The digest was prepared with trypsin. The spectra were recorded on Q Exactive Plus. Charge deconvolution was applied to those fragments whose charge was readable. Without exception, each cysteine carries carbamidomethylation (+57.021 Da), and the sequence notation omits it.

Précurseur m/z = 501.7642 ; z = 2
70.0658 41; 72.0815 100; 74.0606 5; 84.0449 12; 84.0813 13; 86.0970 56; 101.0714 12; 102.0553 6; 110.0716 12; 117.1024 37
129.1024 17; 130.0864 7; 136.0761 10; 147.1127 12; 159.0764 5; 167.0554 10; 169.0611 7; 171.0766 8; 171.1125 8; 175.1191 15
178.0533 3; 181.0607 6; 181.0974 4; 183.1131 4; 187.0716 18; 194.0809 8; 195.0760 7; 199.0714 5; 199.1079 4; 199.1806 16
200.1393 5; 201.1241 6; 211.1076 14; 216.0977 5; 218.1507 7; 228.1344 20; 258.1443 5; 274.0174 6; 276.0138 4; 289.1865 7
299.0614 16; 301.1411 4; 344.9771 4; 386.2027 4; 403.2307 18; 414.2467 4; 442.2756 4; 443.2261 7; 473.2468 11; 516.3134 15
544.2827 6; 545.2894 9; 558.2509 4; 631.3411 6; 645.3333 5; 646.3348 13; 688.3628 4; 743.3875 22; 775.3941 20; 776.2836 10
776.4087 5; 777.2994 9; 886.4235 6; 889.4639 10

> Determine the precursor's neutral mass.
1001.514 Da, which is the difference m/z − 1.00728 multiplied by 2.

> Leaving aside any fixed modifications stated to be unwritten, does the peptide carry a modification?
The answer is yes: deamidation on N5.

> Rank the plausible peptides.
- VQSGN(deam)INAAK (confidence 99%)

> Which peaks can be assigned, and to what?
V immonium 72.0815
Q-NH3 immonium 84.0449
K-NH3 immonium 84.0813
L/I immonium 86.0970
Q immonium 101.0714
y1-H2O 129.1024
y1-NH3 130.0864
y1 147.1127
a2 200.1393
y2-NH3 201.1241
b2-NH3 211.1076
internal-QS 216.0977
y2 218.1507
b2 228.1344
y3 289.1865
y4-NH3 386.2027
y4 403.2307
y9-H2O(2+) 443.2261
y5 516.3134
y6 631.3411
y7 688.3628
y8 775.3941
y9-NH3 886.4235

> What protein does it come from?
T-complex protein 1 subunit gamma (Cct3, P80318), residues 22 to 31; the same sequence is also encoded elsewhere (other genes: 1).

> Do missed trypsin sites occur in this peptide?
Zero.